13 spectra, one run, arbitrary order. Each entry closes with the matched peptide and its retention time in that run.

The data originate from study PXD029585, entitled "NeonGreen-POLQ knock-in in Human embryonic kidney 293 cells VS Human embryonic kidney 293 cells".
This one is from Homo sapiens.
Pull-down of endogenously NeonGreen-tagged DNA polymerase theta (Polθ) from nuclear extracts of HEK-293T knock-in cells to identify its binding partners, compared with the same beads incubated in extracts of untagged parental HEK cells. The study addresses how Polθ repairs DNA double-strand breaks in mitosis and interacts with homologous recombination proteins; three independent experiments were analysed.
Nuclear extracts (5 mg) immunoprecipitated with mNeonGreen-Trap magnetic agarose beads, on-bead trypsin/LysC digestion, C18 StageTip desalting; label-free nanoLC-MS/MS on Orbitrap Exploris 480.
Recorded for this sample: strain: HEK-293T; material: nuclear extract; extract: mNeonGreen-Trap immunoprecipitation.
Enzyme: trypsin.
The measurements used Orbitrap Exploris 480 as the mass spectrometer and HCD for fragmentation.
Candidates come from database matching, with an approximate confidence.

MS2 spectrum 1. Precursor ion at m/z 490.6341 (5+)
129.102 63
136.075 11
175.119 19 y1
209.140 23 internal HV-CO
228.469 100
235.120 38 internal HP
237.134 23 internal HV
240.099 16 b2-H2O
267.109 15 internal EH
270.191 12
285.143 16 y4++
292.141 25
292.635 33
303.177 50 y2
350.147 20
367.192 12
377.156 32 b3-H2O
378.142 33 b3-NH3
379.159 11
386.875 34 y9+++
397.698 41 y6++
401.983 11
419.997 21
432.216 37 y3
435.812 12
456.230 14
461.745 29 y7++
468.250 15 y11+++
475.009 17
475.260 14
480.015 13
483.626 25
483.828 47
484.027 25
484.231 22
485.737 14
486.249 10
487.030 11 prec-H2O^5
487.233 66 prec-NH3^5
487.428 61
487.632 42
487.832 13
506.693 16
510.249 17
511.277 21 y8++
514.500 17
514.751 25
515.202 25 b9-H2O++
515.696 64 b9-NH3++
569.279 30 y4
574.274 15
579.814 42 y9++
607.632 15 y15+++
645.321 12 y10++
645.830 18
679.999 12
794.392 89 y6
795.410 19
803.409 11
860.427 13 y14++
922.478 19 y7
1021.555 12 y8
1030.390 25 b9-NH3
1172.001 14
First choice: QEHPHTDSDLMHVKPQHEQR
Match confidence: 0.99
Retention time: 21.9 min

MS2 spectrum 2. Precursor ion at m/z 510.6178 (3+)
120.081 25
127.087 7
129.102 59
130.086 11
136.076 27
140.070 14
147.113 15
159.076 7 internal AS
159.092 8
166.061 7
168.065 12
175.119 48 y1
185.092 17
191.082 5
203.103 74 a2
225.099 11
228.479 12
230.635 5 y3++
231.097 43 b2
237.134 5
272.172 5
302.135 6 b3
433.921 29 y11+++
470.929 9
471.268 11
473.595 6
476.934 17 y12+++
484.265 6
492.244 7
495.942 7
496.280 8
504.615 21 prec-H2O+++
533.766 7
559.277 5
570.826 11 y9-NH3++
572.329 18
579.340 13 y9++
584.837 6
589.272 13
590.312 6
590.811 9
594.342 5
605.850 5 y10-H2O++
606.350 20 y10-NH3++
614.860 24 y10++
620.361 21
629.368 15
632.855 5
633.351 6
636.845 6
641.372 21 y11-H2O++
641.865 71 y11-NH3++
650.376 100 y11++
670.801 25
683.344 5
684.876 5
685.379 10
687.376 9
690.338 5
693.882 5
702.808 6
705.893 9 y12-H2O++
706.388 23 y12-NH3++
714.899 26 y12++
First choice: TEAASLRVLERER
Match confidence: 0.99
Retention time: 35.1 min

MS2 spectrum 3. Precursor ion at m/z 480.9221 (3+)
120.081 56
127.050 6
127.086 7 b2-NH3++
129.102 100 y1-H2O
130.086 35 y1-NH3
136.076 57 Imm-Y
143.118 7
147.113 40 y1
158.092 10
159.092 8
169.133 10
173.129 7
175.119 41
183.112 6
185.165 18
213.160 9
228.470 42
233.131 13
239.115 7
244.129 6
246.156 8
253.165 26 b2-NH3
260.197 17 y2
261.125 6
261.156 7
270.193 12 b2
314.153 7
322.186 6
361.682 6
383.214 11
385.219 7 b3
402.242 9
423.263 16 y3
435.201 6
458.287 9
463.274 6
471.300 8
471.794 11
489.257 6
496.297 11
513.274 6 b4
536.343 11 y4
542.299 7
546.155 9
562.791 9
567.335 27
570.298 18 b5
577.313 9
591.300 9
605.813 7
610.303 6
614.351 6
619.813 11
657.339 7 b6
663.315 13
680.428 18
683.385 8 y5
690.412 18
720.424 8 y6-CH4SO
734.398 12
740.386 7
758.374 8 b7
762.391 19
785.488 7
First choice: LRDQGSTM(+15.99)IYLK
Match confidence: 0.99
Retention time: 35.8 min

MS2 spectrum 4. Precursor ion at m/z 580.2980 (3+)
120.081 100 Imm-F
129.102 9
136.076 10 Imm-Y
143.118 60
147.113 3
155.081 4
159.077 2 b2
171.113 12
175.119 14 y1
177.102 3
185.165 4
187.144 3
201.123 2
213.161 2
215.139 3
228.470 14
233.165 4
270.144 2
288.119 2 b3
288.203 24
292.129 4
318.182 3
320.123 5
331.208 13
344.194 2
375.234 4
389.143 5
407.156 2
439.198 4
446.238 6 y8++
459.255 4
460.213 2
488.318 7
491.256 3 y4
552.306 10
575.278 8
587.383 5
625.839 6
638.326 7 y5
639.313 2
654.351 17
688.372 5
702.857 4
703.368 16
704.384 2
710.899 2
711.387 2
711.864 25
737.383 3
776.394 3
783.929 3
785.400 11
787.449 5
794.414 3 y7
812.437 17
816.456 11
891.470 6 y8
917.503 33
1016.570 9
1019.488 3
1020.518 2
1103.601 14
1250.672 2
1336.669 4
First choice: TGELGYLNPGVFTQSR
Match confidence: 0.99
Retention time: 73.6 min

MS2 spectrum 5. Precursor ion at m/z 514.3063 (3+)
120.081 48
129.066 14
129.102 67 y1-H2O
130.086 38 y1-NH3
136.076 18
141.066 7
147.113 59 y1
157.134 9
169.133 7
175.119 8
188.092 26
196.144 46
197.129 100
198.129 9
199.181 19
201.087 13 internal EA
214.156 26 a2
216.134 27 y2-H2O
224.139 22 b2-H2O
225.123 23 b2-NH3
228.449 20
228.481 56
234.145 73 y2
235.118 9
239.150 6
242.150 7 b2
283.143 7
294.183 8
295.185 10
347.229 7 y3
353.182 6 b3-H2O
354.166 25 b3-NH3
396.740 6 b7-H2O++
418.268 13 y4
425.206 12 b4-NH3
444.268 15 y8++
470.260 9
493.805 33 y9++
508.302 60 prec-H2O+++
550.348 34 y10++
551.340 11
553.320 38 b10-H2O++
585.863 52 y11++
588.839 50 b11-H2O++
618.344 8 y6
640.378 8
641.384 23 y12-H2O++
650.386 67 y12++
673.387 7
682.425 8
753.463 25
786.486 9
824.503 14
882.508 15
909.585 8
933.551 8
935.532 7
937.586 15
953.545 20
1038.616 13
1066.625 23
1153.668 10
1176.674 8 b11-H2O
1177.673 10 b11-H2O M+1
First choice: QLEAIVRIAEALSK
Match confidence: 0.99
Retention time: 80.9 min

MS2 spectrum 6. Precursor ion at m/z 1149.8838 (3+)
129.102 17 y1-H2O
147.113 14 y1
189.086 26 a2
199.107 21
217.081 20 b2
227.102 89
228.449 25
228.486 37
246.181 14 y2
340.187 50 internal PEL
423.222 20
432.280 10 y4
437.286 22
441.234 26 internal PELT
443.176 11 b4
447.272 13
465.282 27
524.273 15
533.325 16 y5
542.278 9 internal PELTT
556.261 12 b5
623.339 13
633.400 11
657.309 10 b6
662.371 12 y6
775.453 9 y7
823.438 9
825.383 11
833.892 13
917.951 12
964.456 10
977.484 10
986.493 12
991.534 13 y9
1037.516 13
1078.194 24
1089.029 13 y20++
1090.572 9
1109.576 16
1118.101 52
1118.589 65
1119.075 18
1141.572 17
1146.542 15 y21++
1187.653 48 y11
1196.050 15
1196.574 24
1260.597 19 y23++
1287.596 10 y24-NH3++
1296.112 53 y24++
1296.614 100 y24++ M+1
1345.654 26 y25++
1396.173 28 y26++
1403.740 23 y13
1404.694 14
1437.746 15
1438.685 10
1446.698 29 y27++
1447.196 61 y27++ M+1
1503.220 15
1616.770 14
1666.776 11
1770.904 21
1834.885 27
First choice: SEPELTTVAEVDESNGEEKSEPVSEIETSVVK
Match confidence: 0.99
Retention time: 67.9 min

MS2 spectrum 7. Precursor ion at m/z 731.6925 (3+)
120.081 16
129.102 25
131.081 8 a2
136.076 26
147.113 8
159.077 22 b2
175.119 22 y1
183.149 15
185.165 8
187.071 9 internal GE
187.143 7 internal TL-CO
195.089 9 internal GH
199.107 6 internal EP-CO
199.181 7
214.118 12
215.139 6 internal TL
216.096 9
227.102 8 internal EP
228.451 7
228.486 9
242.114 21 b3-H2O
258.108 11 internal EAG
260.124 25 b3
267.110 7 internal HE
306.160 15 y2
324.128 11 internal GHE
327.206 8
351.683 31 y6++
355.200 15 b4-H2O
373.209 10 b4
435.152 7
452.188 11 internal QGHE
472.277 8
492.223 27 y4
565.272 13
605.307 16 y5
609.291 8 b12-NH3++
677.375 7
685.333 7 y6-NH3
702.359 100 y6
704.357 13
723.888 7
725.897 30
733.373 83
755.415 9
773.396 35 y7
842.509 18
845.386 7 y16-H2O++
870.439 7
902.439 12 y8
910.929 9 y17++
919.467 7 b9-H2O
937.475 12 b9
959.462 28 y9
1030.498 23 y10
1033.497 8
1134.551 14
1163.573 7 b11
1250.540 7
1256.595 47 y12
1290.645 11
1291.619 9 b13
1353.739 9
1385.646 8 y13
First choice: TGTLIQGHEPEAGEAPLGEMR
Match confidence: 0.99
Retention time: 52.2 min

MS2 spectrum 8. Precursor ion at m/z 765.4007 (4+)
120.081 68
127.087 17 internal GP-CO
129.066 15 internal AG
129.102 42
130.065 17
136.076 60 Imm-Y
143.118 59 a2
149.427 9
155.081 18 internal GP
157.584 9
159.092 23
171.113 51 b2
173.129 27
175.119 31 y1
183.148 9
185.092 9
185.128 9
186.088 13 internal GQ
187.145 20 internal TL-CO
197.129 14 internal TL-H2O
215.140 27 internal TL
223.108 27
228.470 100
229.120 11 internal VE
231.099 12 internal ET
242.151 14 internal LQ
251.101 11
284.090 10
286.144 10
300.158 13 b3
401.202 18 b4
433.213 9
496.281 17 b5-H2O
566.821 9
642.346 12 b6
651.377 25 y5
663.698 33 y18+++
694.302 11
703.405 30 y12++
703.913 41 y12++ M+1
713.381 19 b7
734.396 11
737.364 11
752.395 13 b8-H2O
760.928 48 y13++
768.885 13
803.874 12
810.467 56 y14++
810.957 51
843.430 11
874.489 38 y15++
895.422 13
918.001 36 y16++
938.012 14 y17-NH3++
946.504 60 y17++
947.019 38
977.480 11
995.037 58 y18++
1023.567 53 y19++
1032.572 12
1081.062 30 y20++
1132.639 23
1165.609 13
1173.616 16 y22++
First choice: AVETLQAGQDGPGSQVDTLLRGVDSLLYR
Match confidence: 0.99
Retention time: 96.0 min

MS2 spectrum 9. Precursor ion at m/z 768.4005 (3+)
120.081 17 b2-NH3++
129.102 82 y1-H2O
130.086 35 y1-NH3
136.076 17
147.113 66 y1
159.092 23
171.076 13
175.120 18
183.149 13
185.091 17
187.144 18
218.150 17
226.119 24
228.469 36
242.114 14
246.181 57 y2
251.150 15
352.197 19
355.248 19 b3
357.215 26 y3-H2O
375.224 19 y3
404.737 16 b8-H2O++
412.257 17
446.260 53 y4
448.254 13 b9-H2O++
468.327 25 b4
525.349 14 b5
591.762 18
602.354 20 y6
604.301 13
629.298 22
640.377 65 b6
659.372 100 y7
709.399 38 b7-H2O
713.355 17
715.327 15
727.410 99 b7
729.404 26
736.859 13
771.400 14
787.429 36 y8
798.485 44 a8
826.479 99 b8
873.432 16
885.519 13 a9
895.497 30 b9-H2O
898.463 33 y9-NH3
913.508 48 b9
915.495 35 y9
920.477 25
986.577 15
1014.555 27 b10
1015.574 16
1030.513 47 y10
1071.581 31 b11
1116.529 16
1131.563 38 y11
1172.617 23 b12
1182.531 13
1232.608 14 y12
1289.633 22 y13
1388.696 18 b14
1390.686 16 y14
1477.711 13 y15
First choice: RVVLGDSVSTGTTDQQGGVAEVK
Match confidence: 0.99
Retention time: 43.7 min

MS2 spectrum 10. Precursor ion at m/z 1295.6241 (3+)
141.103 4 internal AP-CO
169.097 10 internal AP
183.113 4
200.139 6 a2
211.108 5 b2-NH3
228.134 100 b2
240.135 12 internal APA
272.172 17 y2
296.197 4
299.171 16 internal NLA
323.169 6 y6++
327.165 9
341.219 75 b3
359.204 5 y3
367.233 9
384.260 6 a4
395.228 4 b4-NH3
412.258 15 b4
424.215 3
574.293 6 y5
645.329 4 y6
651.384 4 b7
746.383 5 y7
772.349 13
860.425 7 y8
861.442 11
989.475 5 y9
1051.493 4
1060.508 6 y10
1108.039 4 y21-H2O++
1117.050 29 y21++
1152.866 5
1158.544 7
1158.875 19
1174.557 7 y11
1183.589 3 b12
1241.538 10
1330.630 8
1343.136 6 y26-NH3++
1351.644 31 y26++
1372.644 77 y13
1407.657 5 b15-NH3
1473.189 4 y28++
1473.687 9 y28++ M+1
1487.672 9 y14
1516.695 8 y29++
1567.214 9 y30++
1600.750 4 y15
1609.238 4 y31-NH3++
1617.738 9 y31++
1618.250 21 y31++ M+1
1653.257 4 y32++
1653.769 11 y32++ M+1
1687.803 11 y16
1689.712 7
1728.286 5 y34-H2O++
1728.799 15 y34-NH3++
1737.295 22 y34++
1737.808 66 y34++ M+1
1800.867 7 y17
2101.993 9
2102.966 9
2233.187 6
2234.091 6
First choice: LNLAPAATTSNEPSGNNPPTHLSLDPTNAENTASQSPR
Match confidence: 0.99
Retention time: 60.7 min

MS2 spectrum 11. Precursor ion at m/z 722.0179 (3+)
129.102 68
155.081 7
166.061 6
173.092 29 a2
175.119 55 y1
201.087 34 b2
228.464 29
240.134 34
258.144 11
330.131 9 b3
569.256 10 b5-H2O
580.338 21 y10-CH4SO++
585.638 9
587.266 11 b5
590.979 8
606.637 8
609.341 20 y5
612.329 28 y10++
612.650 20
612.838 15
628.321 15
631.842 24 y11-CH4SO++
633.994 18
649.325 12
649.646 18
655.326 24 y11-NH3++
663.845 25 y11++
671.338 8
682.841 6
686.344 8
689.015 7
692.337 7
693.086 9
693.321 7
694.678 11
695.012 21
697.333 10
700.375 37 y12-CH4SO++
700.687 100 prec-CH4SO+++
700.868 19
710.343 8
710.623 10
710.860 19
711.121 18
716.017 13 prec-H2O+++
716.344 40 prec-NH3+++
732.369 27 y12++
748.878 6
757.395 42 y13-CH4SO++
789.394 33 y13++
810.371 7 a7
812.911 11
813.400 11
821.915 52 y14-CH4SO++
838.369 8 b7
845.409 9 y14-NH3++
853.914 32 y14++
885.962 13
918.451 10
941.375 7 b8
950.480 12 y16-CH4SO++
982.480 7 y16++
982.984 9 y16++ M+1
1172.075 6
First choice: AEEKENHCPTM(+15.99)LRPLSHR
Match confidence: 0.99
Retention time: 24.1 min

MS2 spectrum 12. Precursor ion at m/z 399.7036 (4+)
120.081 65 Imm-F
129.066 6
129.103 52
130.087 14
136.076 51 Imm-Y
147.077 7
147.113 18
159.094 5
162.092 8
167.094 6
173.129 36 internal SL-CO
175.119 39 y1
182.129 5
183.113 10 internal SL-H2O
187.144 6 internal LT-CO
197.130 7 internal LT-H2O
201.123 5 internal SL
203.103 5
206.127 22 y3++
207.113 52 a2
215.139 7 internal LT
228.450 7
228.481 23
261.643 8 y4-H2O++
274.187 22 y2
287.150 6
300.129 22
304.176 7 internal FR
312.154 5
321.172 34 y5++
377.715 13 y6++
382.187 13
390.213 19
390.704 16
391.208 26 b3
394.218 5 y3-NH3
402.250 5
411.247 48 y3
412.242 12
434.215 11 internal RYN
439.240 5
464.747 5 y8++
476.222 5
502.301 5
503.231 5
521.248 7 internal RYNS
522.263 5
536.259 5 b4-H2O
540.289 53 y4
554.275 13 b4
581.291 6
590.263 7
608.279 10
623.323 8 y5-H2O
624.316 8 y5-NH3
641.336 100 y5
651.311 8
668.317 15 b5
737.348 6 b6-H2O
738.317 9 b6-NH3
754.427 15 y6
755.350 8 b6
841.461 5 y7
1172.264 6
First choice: SFRYNSSLTEHVR
Match confidence: 0.99
Retention time: 34.1 min

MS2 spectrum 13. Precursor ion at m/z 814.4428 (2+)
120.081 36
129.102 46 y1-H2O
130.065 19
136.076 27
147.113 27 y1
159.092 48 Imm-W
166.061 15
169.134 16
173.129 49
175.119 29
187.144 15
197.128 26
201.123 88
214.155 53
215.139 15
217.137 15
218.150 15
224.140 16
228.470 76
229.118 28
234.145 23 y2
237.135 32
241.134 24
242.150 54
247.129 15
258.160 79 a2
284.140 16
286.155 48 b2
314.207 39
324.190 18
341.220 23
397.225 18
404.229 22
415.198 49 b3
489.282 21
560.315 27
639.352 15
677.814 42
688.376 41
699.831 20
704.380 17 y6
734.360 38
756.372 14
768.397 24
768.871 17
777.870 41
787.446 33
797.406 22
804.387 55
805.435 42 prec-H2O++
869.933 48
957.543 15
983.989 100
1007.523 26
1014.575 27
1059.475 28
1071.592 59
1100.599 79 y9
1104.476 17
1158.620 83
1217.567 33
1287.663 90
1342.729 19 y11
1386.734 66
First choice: WVELPWLLEEVSK
Match confidence: 0.99
Retention time: 100.5 min